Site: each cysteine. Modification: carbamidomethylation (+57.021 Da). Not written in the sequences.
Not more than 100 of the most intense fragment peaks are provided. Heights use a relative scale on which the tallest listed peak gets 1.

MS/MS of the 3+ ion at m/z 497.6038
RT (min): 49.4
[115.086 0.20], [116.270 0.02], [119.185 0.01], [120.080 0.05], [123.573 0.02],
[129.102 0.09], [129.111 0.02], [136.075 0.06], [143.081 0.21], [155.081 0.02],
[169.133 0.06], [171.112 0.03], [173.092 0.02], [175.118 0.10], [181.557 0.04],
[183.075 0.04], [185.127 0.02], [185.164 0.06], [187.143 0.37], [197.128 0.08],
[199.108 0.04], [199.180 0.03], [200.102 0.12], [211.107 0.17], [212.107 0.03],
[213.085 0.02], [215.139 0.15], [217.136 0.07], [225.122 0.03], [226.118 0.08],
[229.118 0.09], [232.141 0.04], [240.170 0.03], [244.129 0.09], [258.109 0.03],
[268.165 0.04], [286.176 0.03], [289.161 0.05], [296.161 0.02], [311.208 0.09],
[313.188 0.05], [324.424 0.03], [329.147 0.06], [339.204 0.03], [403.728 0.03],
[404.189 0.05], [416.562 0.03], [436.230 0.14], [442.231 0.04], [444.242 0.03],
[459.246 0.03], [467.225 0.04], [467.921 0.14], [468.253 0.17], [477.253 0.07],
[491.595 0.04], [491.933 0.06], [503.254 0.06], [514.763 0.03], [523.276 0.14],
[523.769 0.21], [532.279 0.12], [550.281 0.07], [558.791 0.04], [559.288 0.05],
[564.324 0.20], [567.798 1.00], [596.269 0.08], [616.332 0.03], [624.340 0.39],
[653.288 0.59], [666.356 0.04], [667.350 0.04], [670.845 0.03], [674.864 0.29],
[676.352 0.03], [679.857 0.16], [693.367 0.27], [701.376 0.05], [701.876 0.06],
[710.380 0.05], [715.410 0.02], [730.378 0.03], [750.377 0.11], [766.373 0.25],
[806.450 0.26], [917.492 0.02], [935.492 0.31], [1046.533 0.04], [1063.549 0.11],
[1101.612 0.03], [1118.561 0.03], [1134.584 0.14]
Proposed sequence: AATLAQELEKFNR
Probability correct: 0.99
Modifications: none; Source protein: Structural maintenance of chromosomes protein 1A (SMC1A, Q14683); Position in protein: 386-398; Order not shown by the fragments: none
Fragment assignments: a2 = 115.09; imm F = 120.08; b2 = 143.08; int(AT-H2O) = 155.08; int(AT) = 173.09; y1 = 175.12; int(LA) = 185.13; int(TL-CO) = 187.14; int(TL-H2O) = 197.13; int(AQ) = 200.10; int(TL) = 215.14; b3-H2O = 226.12; b3 = 244.13; int(QE) = 258.11; int(ATL-H2O) = 268.17; int(ATL) = 286.18; y2 = 289.16; int(LAQ) = 313.19; int(AQE) = 329.15; b4-H2O = 339.20; y6(2+) = 403.73; y10(3+) = 416.56; y3 = 436.23; int(LAQE) = 442.23; y7-H2O(2+) = 459.25; y7(2+) = 468.25; parent-H2O(3+) = 491.60; parent-NH3(3+) = 491.93; y8-H2O(2+) = 523.28; y8-NH3(2+) = 523.77; y8(2+) = 532.28; y9-H2O(2+) = 558.79; y9-NH3(2+) = 559.29; y4 = 564.32; y9(2+) = 567.80; y10(2+) = 624.34; y11-NH3(2+) = 666.36; y11(2+) = 674.86; y5 = 693.37; y12-H2O(2+) = 701.38; y12-NH3(2+) = 701.88; y12(2+) = 710.38; y6 = 806.45; y7-H2O = 917.49; y7 = 935.49; y8-NH3 = 1046.53; y8 = 1063.55; y9 = 1134.58

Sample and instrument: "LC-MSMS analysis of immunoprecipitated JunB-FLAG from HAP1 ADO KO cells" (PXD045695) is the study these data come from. Derived from Homo sapiens. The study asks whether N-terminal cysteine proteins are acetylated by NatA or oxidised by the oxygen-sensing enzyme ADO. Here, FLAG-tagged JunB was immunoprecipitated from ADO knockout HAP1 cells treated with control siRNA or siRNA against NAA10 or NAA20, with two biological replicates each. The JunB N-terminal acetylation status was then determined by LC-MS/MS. Cleavage enzyme: trypsin. Instrument = Orbitrap Eclipse; fragmentation = HCD.